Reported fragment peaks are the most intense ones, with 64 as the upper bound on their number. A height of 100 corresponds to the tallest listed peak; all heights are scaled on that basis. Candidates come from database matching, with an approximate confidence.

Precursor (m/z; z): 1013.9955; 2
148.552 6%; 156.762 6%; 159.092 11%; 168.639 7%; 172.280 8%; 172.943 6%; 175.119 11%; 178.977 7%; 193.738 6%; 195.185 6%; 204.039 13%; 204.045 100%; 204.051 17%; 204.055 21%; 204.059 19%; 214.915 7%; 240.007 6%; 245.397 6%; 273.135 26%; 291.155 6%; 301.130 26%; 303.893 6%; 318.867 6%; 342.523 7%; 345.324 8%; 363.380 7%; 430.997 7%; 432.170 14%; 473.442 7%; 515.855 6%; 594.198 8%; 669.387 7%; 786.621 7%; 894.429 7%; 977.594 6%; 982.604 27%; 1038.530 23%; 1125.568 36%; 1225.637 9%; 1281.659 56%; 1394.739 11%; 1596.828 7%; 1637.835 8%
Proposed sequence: NWMNSIGVSPYVNNLYR (0.90)
PTMs: none; Formula: C91H135N25O26S; Error: +1.7 ppm; Matched intensity: 36%; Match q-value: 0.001; Observed mass: 2025.976 Da; Order not fixed by the main ion series: N1-W2, N4-S5, G7-V8, P10-Y16
Annotation: 175.12 [y1], 1038.53 [y8], 1125.57 [y9], 1281.66 [y11], 1394.74 [y12], 301.13 [b2], 432.17 [b3], 273.14 [a2], 159.09 [immonium W]

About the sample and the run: For digestion, trypsin was used. What were the spectra measured on? Q Exactive.